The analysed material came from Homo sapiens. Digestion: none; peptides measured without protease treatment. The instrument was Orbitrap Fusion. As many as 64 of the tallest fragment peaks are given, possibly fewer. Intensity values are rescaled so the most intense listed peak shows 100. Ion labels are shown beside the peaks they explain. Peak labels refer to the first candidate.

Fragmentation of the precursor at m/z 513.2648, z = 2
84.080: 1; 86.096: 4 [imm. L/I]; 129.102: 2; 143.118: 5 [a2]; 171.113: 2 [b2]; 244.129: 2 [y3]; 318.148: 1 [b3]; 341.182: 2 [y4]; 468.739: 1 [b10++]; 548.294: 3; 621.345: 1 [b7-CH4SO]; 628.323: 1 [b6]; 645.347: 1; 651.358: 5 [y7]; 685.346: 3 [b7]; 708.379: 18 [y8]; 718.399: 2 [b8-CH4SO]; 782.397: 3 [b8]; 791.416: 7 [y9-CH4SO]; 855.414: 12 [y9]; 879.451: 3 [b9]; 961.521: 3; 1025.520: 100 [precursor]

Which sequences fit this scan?
GLM(+15.99)GPRGPPGA, 99%

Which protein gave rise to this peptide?
Collagen alpha-2(I) chain (COL1A2, P08123), residues 94 to 104.